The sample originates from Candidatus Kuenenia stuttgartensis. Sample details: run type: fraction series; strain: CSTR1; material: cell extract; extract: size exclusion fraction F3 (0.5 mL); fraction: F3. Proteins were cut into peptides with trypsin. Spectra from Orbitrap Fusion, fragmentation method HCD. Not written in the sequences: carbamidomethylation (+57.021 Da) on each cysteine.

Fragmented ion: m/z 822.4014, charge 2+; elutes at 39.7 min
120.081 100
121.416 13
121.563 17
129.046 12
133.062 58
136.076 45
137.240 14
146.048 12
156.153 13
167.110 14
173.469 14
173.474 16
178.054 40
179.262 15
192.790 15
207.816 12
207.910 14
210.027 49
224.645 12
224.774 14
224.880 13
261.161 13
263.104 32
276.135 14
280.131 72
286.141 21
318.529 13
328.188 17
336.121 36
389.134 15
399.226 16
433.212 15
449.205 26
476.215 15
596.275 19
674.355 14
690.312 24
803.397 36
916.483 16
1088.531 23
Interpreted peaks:
133.062: y1 +N
280.131: y2 +F
328.188: b3 +IDV
399.226: b4 +A
674.355: b6 +FQ
803.397: b7 +E
916.483: b8 +I
1088.531: b10 +GD
263.104: y2-NH3
261.161: int(LF)
276.135: int(FQ)
286.141: int(DVA)
336.121: int(GDY)
433.212: int(DVAF)
449.205: int(IGDY)
476.215: int(AFQE)
120.081: imm(F)
136.076: imm(Y)
Plausible peptides:
1. IDVAFQEIGDYLFN (confidence 99%)
Elemental formula: C77H110N16O24
Monoisotopic mass: 1642.7879 Da
Matched intensity: 60%
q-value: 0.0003
Neutral mass: 1642.788 Da